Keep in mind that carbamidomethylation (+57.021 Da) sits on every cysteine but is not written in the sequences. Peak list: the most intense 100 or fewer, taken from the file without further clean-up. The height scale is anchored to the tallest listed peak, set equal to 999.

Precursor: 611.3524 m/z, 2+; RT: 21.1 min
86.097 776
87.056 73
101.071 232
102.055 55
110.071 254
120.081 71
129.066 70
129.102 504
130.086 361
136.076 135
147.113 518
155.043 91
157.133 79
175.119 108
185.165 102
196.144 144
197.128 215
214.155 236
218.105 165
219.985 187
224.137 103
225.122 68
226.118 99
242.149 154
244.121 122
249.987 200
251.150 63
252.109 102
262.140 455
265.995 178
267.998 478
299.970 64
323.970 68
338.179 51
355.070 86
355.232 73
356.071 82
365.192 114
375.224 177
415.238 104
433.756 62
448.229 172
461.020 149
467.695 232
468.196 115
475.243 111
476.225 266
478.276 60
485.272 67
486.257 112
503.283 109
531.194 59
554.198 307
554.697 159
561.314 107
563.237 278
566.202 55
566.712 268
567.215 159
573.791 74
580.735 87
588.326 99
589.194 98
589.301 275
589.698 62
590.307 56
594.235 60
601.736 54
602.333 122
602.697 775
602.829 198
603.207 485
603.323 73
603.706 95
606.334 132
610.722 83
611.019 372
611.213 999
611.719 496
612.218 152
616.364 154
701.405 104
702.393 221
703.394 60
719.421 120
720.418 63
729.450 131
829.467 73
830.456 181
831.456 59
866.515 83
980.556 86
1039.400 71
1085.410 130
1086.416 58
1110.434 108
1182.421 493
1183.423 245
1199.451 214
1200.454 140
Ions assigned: immonium L/I (86.097), immonium N (87.056), a1 (101.071), immonium H (110.071), y1-H2O (129.102), y1-NH3 (130.086), y1 (147.113), a2 (214.155), b2-H2O (224.137), b2-NH3 (225.122), b2 (242.149), int. HL (251.150), int. NH (252.109), y2 (262.140), b3-H2O (338.179), int. LIQ (355.232), int. LNH (365.192), y3 (375.224), b7-H2O^2+ (415.238), y7^2+ (433.756), b4-H2O (475.243), b4-NH3 (476.225), int. LNHL (478.276), y4-H2O (485.272), y4-NH3 (486.257), y4 (503.283), b5-H2O (588.326), b5 (606.334), y5 (616.364), b6-H2O (701.405), b6-NH3 (702.393), b6-NH3 M+1 (703.394), b6 (719.421), b6 M+1 (720.418), y6 (729.450), b7-H2O (829.467), b7-NH3 (830.456), b7-NH3 M+1 (831.456), y7 (866.515), y8 (980.556)
ID: QLNHLIQIDK - 99%
Mods: none
Formula: C54H92N16O16
Calculated monoisotopic mass: 1220.6877 Da
Share of listed intensity explained: 38%
Protein: Heat shock protein 90, putative (PF3D7_1443900, Q8IL32)
Protein positions: 749-758
Order taken from the database: Q1-L2

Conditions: In terms of species, the sample is from Plasmodium falciparum 3D7. Sample conditions: genotype: episomal PfRbx1-myc expression; treatment: Myc-Trap immunoprecipitation; extract: anti-Myc immunoprecipitate eluate. The enzyme used for digestion was trypsin. Instrument: Q Exactive HF; fragmentation: HCD.